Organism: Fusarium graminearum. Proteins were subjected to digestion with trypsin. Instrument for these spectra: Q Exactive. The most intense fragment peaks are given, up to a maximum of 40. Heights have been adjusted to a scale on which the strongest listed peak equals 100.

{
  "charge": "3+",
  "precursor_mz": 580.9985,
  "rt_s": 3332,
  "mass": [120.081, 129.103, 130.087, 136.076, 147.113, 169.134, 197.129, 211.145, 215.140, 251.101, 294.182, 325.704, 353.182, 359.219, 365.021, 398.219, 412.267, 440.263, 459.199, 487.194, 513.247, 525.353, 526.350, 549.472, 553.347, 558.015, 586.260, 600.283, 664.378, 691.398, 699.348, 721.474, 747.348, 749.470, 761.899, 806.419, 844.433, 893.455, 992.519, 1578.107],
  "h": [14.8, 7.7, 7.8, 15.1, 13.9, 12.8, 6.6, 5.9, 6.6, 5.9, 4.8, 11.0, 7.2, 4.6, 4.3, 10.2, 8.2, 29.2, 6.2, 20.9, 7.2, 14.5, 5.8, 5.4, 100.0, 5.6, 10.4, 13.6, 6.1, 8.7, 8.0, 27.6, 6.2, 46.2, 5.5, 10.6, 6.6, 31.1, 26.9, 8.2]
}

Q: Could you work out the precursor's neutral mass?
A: 1739.974 Da, where the mass equals 3 times (m/z − 1.00728).

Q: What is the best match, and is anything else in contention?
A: RPSVLPVVSDFHLFK
Match confidence: secure

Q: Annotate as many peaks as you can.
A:
m/z 147.113: y1
m/z 294.182: y2
m/z 691.398: y5
m/z 806.419: y6
m/z 893.455: y7
m/z 992.519: y8
m/z 440.263: b4
m/z 553.347: b5
m/z 325.704: b6^2+
m/z 749.470: b7
m/z 129.103: y1-18
m/z 130.087: y1-17
m/z 412.267: a4
m/z 525.353: a5
m/z 721.474: a7
m/z 169.134: int(PV-28)
m/z 197.129: int(PV)
m/z 211.145: int(LP)
m/z 398.219: int(FHL)
m/z 487.194: int(SDFH)
m/z 513.247: int(DFHL)
m/z 120.081: imm. F

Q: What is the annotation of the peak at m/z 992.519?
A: mz=992.519; ion=y8; description=the last 8 residues (VSDFHLFK), charge 1+

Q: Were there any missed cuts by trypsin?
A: The peptide contains none.

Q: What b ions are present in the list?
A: b4, b5, b6 and b7.